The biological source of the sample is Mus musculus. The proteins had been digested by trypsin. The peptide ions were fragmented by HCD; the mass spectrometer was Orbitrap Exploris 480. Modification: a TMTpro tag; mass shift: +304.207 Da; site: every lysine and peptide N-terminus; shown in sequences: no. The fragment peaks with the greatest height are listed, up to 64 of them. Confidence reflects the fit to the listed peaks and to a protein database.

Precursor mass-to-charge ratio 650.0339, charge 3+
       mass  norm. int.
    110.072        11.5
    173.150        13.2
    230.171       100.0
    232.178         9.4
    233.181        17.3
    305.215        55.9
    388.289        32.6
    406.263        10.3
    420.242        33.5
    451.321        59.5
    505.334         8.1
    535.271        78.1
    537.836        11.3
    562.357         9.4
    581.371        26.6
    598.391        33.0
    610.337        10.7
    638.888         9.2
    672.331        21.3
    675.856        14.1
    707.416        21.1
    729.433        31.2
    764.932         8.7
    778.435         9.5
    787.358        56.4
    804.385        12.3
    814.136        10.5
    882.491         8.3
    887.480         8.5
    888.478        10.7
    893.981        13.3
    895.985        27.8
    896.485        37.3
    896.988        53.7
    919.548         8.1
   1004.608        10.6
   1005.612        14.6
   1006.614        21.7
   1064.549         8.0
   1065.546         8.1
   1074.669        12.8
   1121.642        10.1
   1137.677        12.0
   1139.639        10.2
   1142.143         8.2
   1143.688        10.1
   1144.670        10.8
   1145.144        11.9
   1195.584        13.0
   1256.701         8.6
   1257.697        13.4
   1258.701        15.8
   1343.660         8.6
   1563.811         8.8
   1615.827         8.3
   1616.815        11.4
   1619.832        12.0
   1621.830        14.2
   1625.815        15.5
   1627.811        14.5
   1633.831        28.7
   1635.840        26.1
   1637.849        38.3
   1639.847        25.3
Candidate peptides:
1. DDHDKMFK | 0.99
Precursor mass error: +4.8 ppm; Share of listed intensity explained: 36%; Bond coverage: 7 of 7; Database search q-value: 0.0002; Source protein: Proteasome subunit beta type-2 (Psmb2, Q9R1P3); Position in protein: 30-37; Measured neutral mass: 1947.080 Da; Order not fixed by the main ion series: none
Fragment ions: 110.072 imm. H; 305.215 whole tag; 420.242 b(1); 451.321 y(1); 535.271 b(2); 581.371 y(4) 2+; 598.391 y(2); 610.337 b(5) 2+; 638.888 y(5) 2+; 672.331 b(3); 675.856 b(6) 2+; 707.416 y(6) 2+; 729.433 y(3); 764.932 y(7) 2+; 787.358 b(4)